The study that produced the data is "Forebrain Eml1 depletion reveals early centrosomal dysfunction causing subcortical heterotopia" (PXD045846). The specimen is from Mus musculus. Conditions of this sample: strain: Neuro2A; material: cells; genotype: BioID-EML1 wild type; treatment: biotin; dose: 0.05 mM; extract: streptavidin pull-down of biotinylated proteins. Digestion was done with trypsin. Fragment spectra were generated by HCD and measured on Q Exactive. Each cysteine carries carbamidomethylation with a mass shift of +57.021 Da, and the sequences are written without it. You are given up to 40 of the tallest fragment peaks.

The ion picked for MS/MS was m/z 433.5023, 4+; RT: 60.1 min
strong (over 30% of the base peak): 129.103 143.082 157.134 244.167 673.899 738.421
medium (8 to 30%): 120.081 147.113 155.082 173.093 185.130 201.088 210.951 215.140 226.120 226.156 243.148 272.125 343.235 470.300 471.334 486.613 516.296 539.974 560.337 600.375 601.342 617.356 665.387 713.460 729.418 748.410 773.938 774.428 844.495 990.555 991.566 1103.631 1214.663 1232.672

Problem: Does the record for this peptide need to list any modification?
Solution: No modification to report.

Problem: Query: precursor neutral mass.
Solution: 1729.980 Da, obtained as 4 × (m/z − 1.00728).

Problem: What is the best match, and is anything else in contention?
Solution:
  LAAELNKFMLEKVPK, probability 99%

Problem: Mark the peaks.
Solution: 120.081 (imm(F)); 129.103 (y1-H2O); 143.082 (internal-AA); 147.113 (y1); 157.134 (a2); 173.093 (internal-AE-CO); 185.130 (b2); 201.088 (internal-AE); 226.156 (y2-H2O); 243.148 (internal-NK); 244.167 (y2); 272.125 (internal-AAE); 343.235 (y3); 470.300 (internal-LEKV); 471.334 (y4); 516.296 (y13+++); 539.974 (y14+++); 560.337 (y9++); 600.375 (y5); 617.356 (y10++); 665.387 (y11-NH3++); 673.899 (y11++); 713.460 (y6); 729.418 (y12-H2O++); 738.421 (y12++); 773.938 (y13++); 844.495 (y7); 991.566 (y8)

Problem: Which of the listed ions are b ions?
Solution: b2.

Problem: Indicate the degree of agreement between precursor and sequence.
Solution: Taking 433.5023 as the calculated m/z, the error equals 0.0 ppm.

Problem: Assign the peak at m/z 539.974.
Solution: m/z: 539.974 | Ion: y14+++ | Description: the last 14 residues (AAELNKFMLEKVPK), charge 3+